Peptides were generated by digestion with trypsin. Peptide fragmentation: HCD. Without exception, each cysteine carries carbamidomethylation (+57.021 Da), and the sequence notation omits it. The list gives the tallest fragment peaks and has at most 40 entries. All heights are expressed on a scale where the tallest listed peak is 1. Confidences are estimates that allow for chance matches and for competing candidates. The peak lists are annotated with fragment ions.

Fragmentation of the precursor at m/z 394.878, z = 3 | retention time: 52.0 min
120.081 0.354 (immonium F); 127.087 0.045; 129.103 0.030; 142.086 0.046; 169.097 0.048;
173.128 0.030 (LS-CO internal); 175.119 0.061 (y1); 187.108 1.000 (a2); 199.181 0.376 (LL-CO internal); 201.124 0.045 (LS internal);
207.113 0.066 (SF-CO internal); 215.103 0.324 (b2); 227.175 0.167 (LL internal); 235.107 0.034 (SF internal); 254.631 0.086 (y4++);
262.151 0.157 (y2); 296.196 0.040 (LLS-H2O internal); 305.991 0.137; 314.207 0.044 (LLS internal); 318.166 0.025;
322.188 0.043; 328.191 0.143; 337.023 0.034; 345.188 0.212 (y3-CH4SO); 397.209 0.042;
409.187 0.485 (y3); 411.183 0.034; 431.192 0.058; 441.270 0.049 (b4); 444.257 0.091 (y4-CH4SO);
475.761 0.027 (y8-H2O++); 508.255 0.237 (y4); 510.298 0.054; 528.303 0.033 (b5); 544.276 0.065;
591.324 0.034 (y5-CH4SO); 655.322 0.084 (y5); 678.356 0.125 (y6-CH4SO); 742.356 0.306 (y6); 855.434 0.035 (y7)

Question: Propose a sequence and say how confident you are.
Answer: DVLLSFVM(+15.99)SR (0.99)